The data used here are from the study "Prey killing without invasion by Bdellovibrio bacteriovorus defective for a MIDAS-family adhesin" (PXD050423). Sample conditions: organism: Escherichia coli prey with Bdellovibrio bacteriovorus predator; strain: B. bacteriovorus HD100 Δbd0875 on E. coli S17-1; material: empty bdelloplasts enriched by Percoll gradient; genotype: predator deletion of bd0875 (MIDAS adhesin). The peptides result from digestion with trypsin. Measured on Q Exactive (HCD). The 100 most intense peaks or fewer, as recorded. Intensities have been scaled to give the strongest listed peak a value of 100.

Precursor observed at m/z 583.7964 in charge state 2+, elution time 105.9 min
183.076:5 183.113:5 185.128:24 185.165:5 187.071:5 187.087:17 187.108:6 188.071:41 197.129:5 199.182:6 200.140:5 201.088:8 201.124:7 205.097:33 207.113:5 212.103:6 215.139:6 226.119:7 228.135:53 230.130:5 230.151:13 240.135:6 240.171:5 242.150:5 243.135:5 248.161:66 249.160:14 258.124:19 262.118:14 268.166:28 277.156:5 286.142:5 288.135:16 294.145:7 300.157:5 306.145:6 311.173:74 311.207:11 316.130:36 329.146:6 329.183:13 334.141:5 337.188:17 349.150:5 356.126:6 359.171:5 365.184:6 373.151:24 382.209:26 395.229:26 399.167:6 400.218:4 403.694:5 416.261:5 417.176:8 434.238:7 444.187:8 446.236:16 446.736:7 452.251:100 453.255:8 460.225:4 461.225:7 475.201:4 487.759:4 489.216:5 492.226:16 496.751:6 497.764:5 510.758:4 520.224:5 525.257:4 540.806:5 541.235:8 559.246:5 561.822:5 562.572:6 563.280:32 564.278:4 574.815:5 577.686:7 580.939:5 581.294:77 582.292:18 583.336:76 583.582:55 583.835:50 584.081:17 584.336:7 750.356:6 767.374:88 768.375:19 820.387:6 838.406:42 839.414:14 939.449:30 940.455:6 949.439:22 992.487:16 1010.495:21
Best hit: [Carbamyl]-LATAWEGFTK (confidence 90%)
Formula: C54H79N13O16 | Calculated monoisotopic mass: 1165.5768 Da | Matched intensity: 55% | Residues whose order the peaks leave open: T9-K10
Fragment matches:
| m/z | ion |
|---|---|
| 248.161 | y(2) |
| 395.229 | y(3) |
| 452.251 | y(4) |
| 581.294 | y(5) |
| 767.374 | y(6) |
| 838.406 | y(7) |
| 1010.495 | y(9) |
| 228.135 | b(2) |
| 329.183 | b(3) |
| 400.218 | b(4) |
| 230.151 | y(2)-H2O |
| 434.238 | y(4)-H2O |
| 563.280 | y(5)-H2O |
| 461.225 | y(8)-H2O(2+) |
| 992.487 | y(9)-H2O |
| 496.751 | y(9)-H2O(2+) |
| 311.173 | b(3)-H2O |
| 382.209 | b(4)-H2O |
| 200.140 | a(2) |
| 187.071 | internal EG |
| 205.097 | internal GF |
| 230.130 | internal AW-CO |
| 258.124 | internal AW |
| 288.135 | internal WE-CO |
| 306.145 | internal GFT |
| 316.130 | internal WE |
| 334.141 | internal EGF |
| 359.171 | internal TAW |
| 373.151 | internal WEG |
| 444.187 | internal AWEG |
| 453.255 | y(4) iso1 |
| 564.278 | y(5)-H2O iso1 |
| 582.292 | y(5) iso1 |
| 768.375 | y(6) iso1 |
| 839.414 | y(7) iso1 |